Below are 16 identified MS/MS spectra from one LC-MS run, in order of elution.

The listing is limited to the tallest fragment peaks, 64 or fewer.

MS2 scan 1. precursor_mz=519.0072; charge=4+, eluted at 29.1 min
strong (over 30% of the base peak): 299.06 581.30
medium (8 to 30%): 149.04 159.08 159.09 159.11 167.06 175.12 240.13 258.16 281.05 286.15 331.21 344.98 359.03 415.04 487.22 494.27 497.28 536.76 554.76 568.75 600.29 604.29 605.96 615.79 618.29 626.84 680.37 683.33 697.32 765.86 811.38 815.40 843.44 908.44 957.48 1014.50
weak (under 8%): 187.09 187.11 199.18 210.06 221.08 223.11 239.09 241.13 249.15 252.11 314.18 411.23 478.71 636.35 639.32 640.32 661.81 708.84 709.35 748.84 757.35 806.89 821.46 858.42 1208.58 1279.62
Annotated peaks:
159.08  b2
159.09  imm W
159.11  SV-CO internal
175.12  y1
187.11  SV internal
240.13  b3-H2O
252.11  NH internal
258.16  VW-CO internal
286.15  VW internal
314.18  y3-NH3
331.21  y3
494.27  y4
581.30  y5
605.96  y16+++
615.79  b12++
640.32  y12++
680.37  y6
697.32  b13++
708.84  y13++
709.35  y13++ isotope
757.35  y14-NH3++
765.86  y14++
806.89  y15-NH3++
815.40  y15++
843.44  y7
908.44  y16++
957.48  y8
1014.50  y9
1208.58  y11
1279.62  y12
Best candidate: ASVWVNHAGHGNYVSYGVR
How sure: very high, 99%
Mass error: +1.0 ppm
Backbone bonds with an ion: 15 of 18

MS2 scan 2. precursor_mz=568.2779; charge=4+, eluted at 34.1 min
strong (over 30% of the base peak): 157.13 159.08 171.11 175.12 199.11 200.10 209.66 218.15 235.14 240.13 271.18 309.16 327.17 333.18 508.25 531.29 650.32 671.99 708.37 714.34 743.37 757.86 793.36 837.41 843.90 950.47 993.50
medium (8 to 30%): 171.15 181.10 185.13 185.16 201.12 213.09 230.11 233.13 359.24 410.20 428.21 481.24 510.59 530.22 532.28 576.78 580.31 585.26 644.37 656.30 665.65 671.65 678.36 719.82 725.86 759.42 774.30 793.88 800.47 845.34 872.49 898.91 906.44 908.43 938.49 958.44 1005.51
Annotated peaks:
159.08  b2
201.12  y2-NH3
218.15  y2
240.13  b3-H2O
309.16  PTQ-H2O internal
327.17  PTQ internal
333.18  y3
576.78  y10++
585.26  y5
650.32  y11++
656.30  y6
671.65  y19+++
671.99  y19+++ isotope
714.34  y13++
725.86  y14-CH4SO++
757.86  y14++
793.36  y7
843.90  y16++
906.44  y8
1005.51  y9
Best candidate: GTVPTQTASGAFM[+15.9949]VLHAHDDAK
How sure: very high, 99%
Mass error: +1.2 ppm
Backbone bonds with an ion: 14 of 21
Protein match: Copper chaperone PCu(A)C (DDK22_05515, A0A367PNN6)
Likely also present: AAGVETVAFDR, 2+, precursor 568.29. Ions: y1 175.12, b3 200.10, b5 428.21, y4 508.25, y6 708.37, y7 837.41, y9 993.50

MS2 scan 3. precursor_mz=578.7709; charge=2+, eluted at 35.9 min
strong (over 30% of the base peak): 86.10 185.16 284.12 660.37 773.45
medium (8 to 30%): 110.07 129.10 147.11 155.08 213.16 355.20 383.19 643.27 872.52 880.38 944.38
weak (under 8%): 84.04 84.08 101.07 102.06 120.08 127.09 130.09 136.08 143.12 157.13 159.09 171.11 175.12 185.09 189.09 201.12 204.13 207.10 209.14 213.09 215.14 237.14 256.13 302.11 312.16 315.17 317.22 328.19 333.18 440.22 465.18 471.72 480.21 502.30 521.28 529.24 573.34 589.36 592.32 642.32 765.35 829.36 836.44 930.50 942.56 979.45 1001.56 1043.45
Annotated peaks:
84.04  imm E-H2O
84.08  imm K-NH3
86.10  imm L/I
102.06  imm E
129.10  y1-H2O
130.09  y1-NH3
136.08  imm Y
147.11  y1
159.09  imm W
185.16  a2
204.13  y2
213.16  b2
302.11  DW internal
315.17  y3-H2O
328.19  b3
333.18  y3
465.18  DWY internal
480.21  y4
643.27  y5
765.35  y6-CH4SO
829.36  y6
880.38  y7-CH4SO
944.38  y7
979.45  y8-CH4SO
1043.45  y8
Best candidate: IVDWYM[+15.9949]EGK
How sure: very high, 99%
Mass error: +0.2 ppm
Backbone bonds with an ion: 8 of 8
Protein match: S-(hydroxymethyl)glutathione dehydrogenase (adhC, Q0K1Y8)

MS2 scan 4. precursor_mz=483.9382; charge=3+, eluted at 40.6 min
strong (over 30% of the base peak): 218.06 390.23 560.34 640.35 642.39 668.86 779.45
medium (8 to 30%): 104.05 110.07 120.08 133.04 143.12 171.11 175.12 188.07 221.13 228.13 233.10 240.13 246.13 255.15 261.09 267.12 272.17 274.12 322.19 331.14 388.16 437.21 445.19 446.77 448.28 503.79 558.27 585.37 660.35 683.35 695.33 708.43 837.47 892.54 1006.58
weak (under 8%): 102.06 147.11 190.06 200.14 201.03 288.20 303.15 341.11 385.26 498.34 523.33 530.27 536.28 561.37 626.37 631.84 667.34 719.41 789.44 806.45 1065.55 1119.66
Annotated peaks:
110.07  imm H
133.04  imm C(cam)
143.12  a2
171.11  b2
175.12  y1
190.06  GC[+57.0215]-CO internal
200.14  LN-CO internal
218.06  GC[+57.0215] internal
228.13  LN internal
246.13  C[+57.0215]L-CO internal
255.15  y2-NH3
272.17  y2
274.12  C[+57.0215]L internal
303.15  a3
331.14  b3
385.26  y3
388.16  C[+57.0215]LN internal
390.23  y7++
445.19  GC[+57.0215]LN internal
446.77  y8++
498.34  y4
503.79  y9++
530.27  a5
558.27  b5
560.34  y10++
585.37  y5
631.84  y11-NH3++
640.35  y11++
642.39  y6
660.35  y12-NH3++
668.86  y12++
779.45  y7
892.54  y8
1006.58  y9
1065.55  b10
1119.66  y10
Best candidate: LGC[+57.0215]LNIHGSLLPR
How sure: very high, 99%
Mass error: +0.4 ppm
Backbone bonds with an ion: 12 of 12
Protein match: Methionyl-tRNA formyltransferase (fmt, Q0K5G6)

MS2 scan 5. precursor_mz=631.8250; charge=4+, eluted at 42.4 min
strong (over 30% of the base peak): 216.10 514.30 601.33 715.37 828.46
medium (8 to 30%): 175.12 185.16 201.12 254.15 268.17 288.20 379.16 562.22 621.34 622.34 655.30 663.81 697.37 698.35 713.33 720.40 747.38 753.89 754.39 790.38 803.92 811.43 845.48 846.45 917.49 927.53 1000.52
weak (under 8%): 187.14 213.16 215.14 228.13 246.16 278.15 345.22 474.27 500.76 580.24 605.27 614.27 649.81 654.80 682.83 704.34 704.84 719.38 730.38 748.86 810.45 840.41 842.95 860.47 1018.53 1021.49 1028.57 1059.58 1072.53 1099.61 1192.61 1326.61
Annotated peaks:
175.12  y1
185.16  VL-CO internal
201.12  TV internal
213.16  VL internal
216.10  b2
228.13  LN internal
288.20  y2
379.16  b3
514.30  y4
562.22  b5-H2O
580.24  b5
601.33  y5
605.27  b12-H2O++
614.27  b12++
654.80  b13-H2O++
655.30  b13-NH3++
663.81  b13++
697.37  y6-H2O
698.35  y6-NH3
704.34  b14-H2O++
704.84  b14-NH3++
713.33  b14++
715.37  y6
748.86  b15++
790.38  b16-H2O++
810.45  y7-H2O
811.43  y7-NH3
828.46  y7
840.41  b17-NH3++
927.53  y8
1028.57  y9
1099.61  y10
1326.61  b13
Best candidate: TNYSNPPTHGGTVVATVLNSPELR
How sure: very high, 99%
Mass error: -0.3 ppm
Backbone bonds with an ion: 14 of 23
Protein match: Aminotransferase (tyrB1, Q0KCH9)

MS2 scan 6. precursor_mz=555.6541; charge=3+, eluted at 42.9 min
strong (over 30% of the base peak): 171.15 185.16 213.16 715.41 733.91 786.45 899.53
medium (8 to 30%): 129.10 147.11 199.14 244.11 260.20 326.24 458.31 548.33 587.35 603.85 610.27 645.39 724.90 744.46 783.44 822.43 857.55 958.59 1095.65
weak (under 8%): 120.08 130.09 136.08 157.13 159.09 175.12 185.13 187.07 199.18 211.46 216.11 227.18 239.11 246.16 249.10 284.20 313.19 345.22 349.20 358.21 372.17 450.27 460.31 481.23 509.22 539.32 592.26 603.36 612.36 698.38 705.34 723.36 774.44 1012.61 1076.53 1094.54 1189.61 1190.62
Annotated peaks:
129.10  y1-H2O
130.09  y1-NH3
147.11  y1
159.09  imm W
171.15  a2
199.14  b2
199.18  IL-CO internal
216.11  GW-CO internal
227.18  IL internal
239.11  HT internal
244.11  GW internal
260.20  y2
372.17  GWQ internal
460.31  y4
509.22  GWQH internal
539.32  y10-H2O++
548.33  y10++
603.36  y11-H2O++
603.85  y11-NH3++
612.36  y11++
645.39  y6
724.90  y13-H2O++
733.91  y13++
744.46  y7
774.44  y14-H2O++
783.44  y14++
857.55  y8
958.59  y9
1095.65  y10
Best candidate: VVGWQHTIVGQSILK
How sure: very high, 99%
Mass error: -0.3 ppm
Backbone bonds with an ion: 11 of 14
Protein match: Aerobic-type carbon monoxide dehydrogenase homolog, large subunit (coxL2, Q0KDS2)
Likely also present: VLLAQEIVAR, 2+, precursor 556.35. Ions: y1 175.12, b2 213.16, y2 246.16, b3 326.24, y3 345.22, y4 458.31, y5 587.35, y6 715.41, y7 786.45, y8 899.53, y9 1012.61

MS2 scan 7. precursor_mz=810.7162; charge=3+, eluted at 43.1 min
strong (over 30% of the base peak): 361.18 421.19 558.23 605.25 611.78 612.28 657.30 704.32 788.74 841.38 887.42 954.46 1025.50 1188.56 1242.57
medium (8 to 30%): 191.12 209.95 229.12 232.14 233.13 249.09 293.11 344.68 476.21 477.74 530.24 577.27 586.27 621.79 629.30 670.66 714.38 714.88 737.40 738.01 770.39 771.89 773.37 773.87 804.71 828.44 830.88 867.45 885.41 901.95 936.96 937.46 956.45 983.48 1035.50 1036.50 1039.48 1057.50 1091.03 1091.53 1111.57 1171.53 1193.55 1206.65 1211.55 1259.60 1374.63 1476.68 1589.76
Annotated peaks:
191.12  a2
229.12  LD internal
232.14  y2
361.18  y3
421.19  y7++
476.21  y4
477.74  y8++
530.24  a5
558.23  b5
577.27  b11-H2O++
586.27  b11++
605.25  y5
621.79  b12++
629.30  a6
657.30  b6
704.32  y6
738.01  y20+++
770.39  b7
773.37  y14++
773.87  y14++ isotope
804.71  precursor-H2O+++
830.88  y15++
841.38  y7
885.41  b8
887.42  y16++
936.96  y17++
937.46  y17++ isotope
954.46  y8
956.45  b9
1025.50  y9
1039.48  b10-H2O
1057.50  b10
1171.53  b11
1188.56  y10
1242.57  b12
1259.60  y11
1476.68  b14
1589.76  b15
Best candidate: AFSDHVLDATNAYALHVEDEGR
How sure: very high, 99%
Mass error: +0.8 ppm
Backbone bonds with an ion: 17 of 21
Protein match: oligopeptidase A (dcp, Q0KBW6)

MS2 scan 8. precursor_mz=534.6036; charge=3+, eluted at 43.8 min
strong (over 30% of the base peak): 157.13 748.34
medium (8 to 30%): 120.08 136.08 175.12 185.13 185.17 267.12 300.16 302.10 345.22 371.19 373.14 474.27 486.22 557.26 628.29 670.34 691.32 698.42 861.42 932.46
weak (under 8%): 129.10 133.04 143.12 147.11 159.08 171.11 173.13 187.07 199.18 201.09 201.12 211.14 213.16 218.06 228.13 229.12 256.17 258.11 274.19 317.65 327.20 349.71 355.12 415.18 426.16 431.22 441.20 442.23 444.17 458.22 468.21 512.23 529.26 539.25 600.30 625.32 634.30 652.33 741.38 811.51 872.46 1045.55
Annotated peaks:
133.04  imm C(cam)
143.12  LG-CO internal
157.13  a2
159.08  AD-CO internal
171.11  LG internal
175.12  y1
185.13  b2
187.07  AD internal
201.09  EA internal
218.06  GC[+57.0215] internal
228.13  LGG internal
256.17  b3
274.19  y2
300.16  IAD internal
302.10  ADD internal
317.65  y5++
345.22  y3
371.19  b4
373.14  ADDA internal
415.18  IADD internal
431.22  y8++
458.22  y9-NH3++
468.21  b5-H2O
474.27  y4
486.22  b5
529.26  a6
539.25  b6-H2O
557.26  b6
634.30  y5
652.33  b7-H2O
670.34  b7
691.32  y6
741.38  b8
748.34  y7
861.42  y8
932.46  y9
1045.55  y10
Best candidate: AIADDALALGGC[+57.0215]EAVR
How sure: very high, 99%
Mass error: +0.7 ppm
Backbone bonds with an ion: 14 of 15

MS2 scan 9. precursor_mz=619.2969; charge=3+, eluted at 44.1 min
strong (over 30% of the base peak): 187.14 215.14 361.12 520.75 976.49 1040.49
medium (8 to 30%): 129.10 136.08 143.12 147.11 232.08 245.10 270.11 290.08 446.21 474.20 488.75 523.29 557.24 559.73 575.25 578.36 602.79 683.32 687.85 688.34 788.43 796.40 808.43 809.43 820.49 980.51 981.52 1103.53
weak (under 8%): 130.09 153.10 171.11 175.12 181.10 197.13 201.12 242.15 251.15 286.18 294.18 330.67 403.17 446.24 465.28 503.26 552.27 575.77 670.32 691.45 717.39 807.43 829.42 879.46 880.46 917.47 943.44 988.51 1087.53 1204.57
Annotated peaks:
129.10  y1-H2O
130.09  y1-NH3
147.11  y1
187.14  a2
197.13  b2-H2O
215.14  b2
232.08  AC[+57.0215] internal
242.15  IQ internal
245.10  PM[+15.9949] internal
286.18  b3
290.08  C[+57.0215]E internal
294.18  y2
361.12  AC[+57.0215]E internal
403.17  C[+57.0215]EI internal
446.21  b4
474.20  IAC[+57.0215]E internal
488.75  y9-CH4SO++
520.75  y9++
523.29  y5
557.24  b5-H2O
575.25  b5
575.77  y10-H2O++
670.32  b6-H2O
683.32  y6
688.34  b6
796.40  y7
943.44  y8
976.49  y9-CH4SO
1040.49  y9
Best candidate: TIAC[+57.0215]EIQPM[+15.9949]LC[+57.0215]GTAFK
How sure: very high, 99%
Mass error: +0.6 ppm
Backbone bonds with an ion: 12 of 15
Protein match: Elongation factor G (fusA, Q0K611)
Likely also present: IHTLIIEPSVGLTDAEADDIARK, 4+, precursor 620.09. Ions: b2 251.15, b4 465.28, b5 578.36, b6 691.45, y6 717.39, y7 788.43, b7 820.49, y8 917.47, y9 988.51, y10 1103.53, y11 1204.57

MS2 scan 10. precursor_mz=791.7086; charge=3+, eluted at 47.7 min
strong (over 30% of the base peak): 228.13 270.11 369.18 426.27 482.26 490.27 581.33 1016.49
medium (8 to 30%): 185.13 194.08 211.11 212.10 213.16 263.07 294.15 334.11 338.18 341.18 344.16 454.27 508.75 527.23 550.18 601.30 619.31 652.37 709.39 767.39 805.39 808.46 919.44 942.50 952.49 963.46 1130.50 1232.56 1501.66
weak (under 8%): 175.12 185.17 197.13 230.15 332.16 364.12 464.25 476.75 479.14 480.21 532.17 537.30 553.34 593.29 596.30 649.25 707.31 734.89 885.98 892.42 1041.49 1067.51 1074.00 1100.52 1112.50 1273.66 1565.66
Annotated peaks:
185.17  VL-CO internal
197.13  PV internal
211.11  b2-NH3
212.10  PN internal
213.16  VL internal
228.13  b2
230.15  y2-CH4SO
263.07  DM[+15.9949] internal
270.11  PGD internal
294.15  y2
334.11  ADM[+15.9949] internal
344.16  PVM[+15.9949] internal
364.12  DM[+15.9949]T internal
369.18  PGDV internal
426.27  y4-CH4SO
476.75  y8-CH4SO++
479.14  DM[+15.9949]TD internal
480.21  b5-NH3
482.26  PGDVL internal
490.27  y4
508.75  y8++
527.23  PNWE internal
581.33  PGDVLV internal
596.30  b6
601.30  y5-H2O
619.31  y5
709.39  b7
805.39  y6
808.46  b8
919.44  y7
952.49  y8-CH4SO
1016.49  y8
1067.51  y9-CH4SO
1232.56  y10
1501.66  y13-CH4SO
1565.66  y13
Best candidate: VQPGDVLVADM[+15.9949]TDPNWEPVM[+15.9949]K
How sure: very high, 99%
Mass error: +0.5 ppm
Backbone bonds with an ion: 11 of 20
Protein match: Phosphoenolpyruvate synthase (ppsA, Q0KA33)

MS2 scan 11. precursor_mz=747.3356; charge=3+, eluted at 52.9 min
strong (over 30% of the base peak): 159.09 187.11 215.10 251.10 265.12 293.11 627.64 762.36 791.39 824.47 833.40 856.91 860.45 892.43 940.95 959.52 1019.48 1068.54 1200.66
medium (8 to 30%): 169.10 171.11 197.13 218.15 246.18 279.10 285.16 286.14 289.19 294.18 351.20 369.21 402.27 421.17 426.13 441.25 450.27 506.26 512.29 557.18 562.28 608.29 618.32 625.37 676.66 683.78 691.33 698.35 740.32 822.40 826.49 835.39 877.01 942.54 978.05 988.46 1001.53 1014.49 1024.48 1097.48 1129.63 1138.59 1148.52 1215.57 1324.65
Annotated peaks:
159.09  imm W
218.15  y2
557.18  b5-H2O
562.28  y5
691.33  y6
762.36  y7
833.40  y8
1019.48  y9
1148.52  y10
Best candidate: ENSEDIYAGIEWAAESEQAK
How sure: high, 90%
Mass error: -3.0 ppm
Backbone bonds with an ion: 7 of 19
Protein match: Isocitrate dehydrogenase [NADP] (icd1, Q0K790)
Likely also present: YEAGIVLEGWEVK, 2+, precursor 746.89. Ions: y2 246.18, b2 293.11, b4 421.17, y5 618.32, y7 860.45, y8 959.52, y10 1129.63, y11 1200.66

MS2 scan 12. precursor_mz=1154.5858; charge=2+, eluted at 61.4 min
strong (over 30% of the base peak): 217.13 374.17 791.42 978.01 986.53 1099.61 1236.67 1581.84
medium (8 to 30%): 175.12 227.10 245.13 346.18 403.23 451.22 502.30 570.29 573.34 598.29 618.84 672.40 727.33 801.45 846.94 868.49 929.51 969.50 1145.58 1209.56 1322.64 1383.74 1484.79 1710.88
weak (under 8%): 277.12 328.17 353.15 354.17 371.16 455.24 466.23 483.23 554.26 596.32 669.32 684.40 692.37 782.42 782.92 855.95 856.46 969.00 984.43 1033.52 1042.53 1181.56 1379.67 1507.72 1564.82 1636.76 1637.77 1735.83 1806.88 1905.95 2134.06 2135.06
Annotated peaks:
175.12  y1
217.13  PF-CO internal
227.10  EP internal
245.13  PF internal
277.12  FE internal
328.17  PTF-H2O internal
346.18  PTF internal
354.17  b3
374.17  EPF internal
403.23  y3
451.22  b4
455.24  FHLG internal
483.23  PTFH internal
502.30  y4
570.29  a5
573.34  y5
596.32  PTFHL internal
598.29  b5
618.84  y11++
672.40  y6
692.37  y12++
727.33  b6
782.42  y14-H2O++
782.92  y14-NH3++
791.42  y14++
801.45  y7
846.94  y15-H2O++
855.95  y15++
929.51  y8
969.00  y17-H2O++
969.50  y9-NH3
978.01  y17++
986.53  y9
1033.52  y18-H2O++
1042.53  y18++
1099.61  y10
1145.58  precursor-H2O++
1181.56  a10
1209.56  b10
1236.67  y11
1322.64  b11
1379.67  b12
1383.74  y12
1484.79  y13
1507.72  b13
1564.82  y14-NH3
1581.84  y14
1636.76  b14
1637.77  b14 isotope
1710.88  y15
1735.83  b15
1806.88  b16
1905.95  b17
2134.06  b19
2135.06  b19 isotope
Best candidate: [-17.0265]-QIEPFEPTFHLGQEVAVVER
How sure: very high, 99%
Mass error: +1.5 ppm
Backbone bonds with an ion: 17 of 19
Protein match: Ferredoxin--NADP reductase 2 (H16_A2592, Q0K8J6)

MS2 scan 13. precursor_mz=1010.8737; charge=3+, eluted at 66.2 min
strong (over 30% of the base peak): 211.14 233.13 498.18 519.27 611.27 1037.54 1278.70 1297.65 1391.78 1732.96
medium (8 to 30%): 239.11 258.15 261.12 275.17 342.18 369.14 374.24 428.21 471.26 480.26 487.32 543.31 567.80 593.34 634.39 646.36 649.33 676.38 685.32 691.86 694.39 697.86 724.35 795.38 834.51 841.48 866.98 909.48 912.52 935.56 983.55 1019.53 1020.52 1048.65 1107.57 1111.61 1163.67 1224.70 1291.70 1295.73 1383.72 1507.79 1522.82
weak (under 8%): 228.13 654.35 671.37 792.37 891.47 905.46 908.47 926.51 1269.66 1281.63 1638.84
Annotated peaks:
239.11  b2
258.15  y2-NH3
275.17  y2
374.24  y3
471.26  PYPL internal
480.26  b4
519.27  b9++
567.80  b10++
593.34  b5
649.33  b11++
676.38  b6-H2O
694.39  b6
697.86  b12++
891.47  b8-H2O
909.48  b8
1019.53  b9-H2O
1020.52  b9-NH3
1037.54  b9
1269.66  a11
1297.65  b11
1507.79  b13
Best candidate: HTIQLTTNQPYPLM[+15.9949]LNDLTSIFVVQK
How sure: high, 90%
Mass error: +3.2 ppm
Backbone bonds with an ion: 12 of 25
Protein match: ABC-type transporter, periplasmic component: PepT family (CNECB9_1420005, A0A1K0J4G2)

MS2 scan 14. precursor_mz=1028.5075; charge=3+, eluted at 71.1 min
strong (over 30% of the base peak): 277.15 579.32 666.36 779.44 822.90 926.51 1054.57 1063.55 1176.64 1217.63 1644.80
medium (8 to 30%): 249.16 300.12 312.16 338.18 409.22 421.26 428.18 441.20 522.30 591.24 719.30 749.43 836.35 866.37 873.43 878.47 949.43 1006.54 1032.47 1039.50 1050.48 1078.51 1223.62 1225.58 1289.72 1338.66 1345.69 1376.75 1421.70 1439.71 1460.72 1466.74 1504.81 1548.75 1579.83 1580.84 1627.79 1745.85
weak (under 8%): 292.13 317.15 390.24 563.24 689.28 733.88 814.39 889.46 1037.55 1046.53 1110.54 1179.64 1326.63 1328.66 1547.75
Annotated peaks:
249.16  a2
277.15  b2
292.13  QY internal
300.12  PSD internal
312.16  PDV internal
390.24  b3
421.26  y3
428.18  PSDQ internal
441.20  PDVE internal
522.30  y4
579.32  y5
591.24  PSDQY internal
666.36  y6
689.28  PDVETM[+15.9949] internal
719.30  PSDQYQ internal
779.44  y7
814.39  y14-NH3++
822.90  y14++
873.43  y15++
926.51  y8
1037.55  y9-NH3
1054.57  y9
1078.51  b9
1217.63  y10
1225.58  b10
1328.66  y11-NH3
1338.66  b11
1345.69  y11
1421.70  b12-H2O
1439.71  b12
1460.72  y12
1547.75  y13
1548.75  y13 isotope
1627.79  y14-NH3
1644.80  y14
1745.85  y15
Best candidate: YLLPDVETM[+15.9949]FLTPSDQYQFISGTFVR
How sure: very high, 99%
Mass error: +0.3 ppm
Backbone bonds with an ion: 17 of 25
Protein match: Phosphopantetheine adenylyltransferase (coaD, Q0KEQ3)
Likely also present: DLKPGAGGELQLTDAIQSLLGQEQVLAYR, 3+, precursor 1028.55. Ions: y2 338.18, y3 409.22, y6 749.43, y7 878.47, y8 1006.54, y9 1063.55, y10 1176.64, b12 1179.64, y11 1289.72, y12 1376.75, b15 1466.74, y13 1504.81, b16 1579.83

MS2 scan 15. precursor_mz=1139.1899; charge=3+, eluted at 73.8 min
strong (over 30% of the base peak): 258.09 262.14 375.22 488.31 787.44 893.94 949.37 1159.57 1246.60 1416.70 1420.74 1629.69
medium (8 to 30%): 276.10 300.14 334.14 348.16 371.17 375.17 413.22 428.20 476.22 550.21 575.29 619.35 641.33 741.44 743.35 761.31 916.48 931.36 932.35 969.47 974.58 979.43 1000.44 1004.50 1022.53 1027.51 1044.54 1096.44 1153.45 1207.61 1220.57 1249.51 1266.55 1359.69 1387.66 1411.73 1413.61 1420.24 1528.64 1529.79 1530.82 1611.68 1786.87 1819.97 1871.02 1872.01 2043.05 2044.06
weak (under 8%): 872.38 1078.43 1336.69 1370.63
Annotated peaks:
258.09  PC[+57.0215] internal
262.14  y2
300.14  PAM internal
334.14  b3
371.17  PC[+57.0215]I internal
375.22  y3
413.22  PAML internal
428.20  PC[+57.0215]IG internal
488.31  y4
550.21  b5
619.35  y5
641.33  PAMLID internal
761.31  b7
787.44  y7
893.94  y16++
916.48  y8
931.36  b9-H2O
932.35  b9-NH3
949.37  b9
1027.51  y9-NH3
1044.54  y9
1078.43  b10-H2O
1096.44  b10
1153.45  b11
1159.57  y10
1246.60  y11
1266.55  b12
1359.69  y12
1413.61  b13
1416.70  y13
1528.64  b14
1529.79  y14
1611.68  b15-H2O
1629.69  b15
1786.87  y16
Best candidate: FGETDPNGMFGLFDTPC[+57.0215]IGLSDQEPAMLIDK
How sure: very high, 99%
Mass error: +0.6 ppm
Backbone bonds with an ion: 22 of 30
Protein match: NAD-reducing hydrogenase HoxS subunit alpha (hoxF, P22317)

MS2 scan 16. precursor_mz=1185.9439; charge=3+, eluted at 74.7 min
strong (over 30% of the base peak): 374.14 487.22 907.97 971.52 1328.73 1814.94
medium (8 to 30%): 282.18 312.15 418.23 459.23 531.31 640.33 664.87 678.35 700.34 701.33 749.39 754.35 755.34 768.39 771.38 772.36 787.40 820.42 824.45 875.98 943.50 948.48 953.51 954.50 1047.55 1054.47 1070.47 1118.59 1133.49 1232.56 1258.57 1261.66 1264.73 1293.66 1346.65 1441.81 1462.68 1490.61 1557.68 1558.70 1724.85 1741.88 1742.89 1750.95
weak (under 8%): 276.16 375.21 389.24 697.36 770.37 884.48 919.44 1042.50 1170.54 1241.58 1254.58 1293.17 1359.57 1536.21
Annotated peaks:
276.16  y2
282.18  b3
312.15  PVD internal
374.14  PEM[+15.9949] internal
375.21  NLF internal
389.24  y3
487.22  PEM[+15.9949]L internal
531.31  y5
640.33  PVDTNL internal
664.87  y13++
678.35  y6
697.36  PEM[+15.9949]LPL internal
749.39  y7
820.42  y8
824.45  b8
875.98  y17-CH4SO++
884.48  y9-CH4SO
907.97  y17++
943.50  y18++
948.48  y9
953.51  b9-H2O
954.50  b9-NH3
971.52  b9
1047.55  y10
1118.59  y11
1264.73  y13-CH4SO
1293.17  y25++
1328.73  y13
1441.81  y14
1724.85  b17-NH3
1741.88  b17
1742.89  b17 isotope
1750.95  y17-CH4SO
1814.94  y17
Best candidate: LAPVDTNLFPGGFNNLAPEM[+15.9949]LPLAVQAAM[+15.9949]AAIEK
How sure: high, 90%
Mass error: -1.5 ppm
Backbone bonds with an ion: 16 of 33
Protein match: Gamma-glutamate-cysteine ligase (gshA, Q0KEU8)

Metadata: This sample is of Cupriavidus necator H16 origin. Sample details: strain: H16 (DSM 428); genome: GCA_000009285.2; material: whole cells; setting: chemostat steady state; medium: minimal medium, ammonium limitation (fructose carbon source); dilution rate: 0.25 per hour. Enzymatic digestion was performed using trypsin. Setup: Q Exactive HF, HCD.